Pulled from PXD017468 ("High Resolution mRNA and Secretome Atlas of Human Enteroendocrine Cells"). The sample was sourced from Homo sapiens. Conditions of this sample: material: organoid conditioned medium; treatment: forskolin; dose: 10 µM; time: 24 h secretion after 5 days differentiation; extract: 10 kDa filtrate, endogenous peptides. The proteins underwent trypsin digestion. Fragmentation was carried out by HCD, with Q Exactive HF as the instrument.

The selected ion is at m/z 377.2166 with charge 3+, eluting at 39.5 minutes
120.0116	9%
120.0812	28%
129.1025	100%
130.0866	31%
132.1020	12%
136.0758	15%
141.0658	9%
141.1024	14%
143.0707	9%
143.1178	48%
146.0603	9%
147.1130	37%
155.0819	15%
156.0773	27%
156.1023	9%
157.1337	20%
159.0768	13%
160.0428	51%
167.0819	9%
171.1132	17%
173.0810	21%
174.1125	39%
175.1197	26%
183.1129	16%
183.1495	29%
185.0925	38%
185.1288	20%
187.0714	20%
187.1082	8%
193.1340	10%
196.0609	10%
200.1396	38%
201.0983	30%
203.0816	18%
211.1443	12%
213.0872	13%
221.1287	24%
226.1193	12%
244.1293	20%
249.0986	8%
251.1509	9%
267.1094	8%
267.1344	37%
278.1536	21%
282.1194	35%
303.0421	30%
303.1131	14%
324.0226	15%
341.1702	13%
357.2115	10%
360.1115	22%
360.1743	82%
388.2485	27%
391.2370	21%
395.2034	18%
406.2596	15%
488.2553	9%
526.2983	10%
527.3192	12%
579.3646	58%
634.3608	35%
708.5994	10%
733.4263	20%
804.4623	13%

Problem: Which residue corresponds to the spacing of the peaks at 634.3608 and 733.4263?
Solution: The two peaks differ by 99.0655; this matches valine (V), residue mass 99.0684.

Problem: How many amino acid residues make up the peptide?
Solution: 10 residues in total.

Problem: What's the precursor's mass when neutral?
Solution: A neutral mass of 1128.628 Da follows from (m/z − 1.00728) × 3.

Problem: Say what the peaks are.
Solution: 147.1130 = y1, 278.1536 = y2, 391.2370 = y3, 634.3608 = y5, 733.4263 = y6, 804.4623 = y7, 213.0872 = b2, 129.1025 = y1-H2O, 130.0866 = y1-NH3, 185.0925 = a2

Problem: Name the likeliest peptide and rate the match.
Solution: DPLAVDKIMK (prob. 99%)

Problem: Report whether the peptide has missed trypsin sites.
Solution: 1, located after K7.

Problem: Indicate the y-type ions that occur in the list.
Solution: y1, y2, y3, y5, y6 and y7.

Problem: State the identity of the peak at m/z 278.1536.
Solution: The annotation at m/z 278.1536 is y2, which stands for the last 2 residues (MK), charge 1+.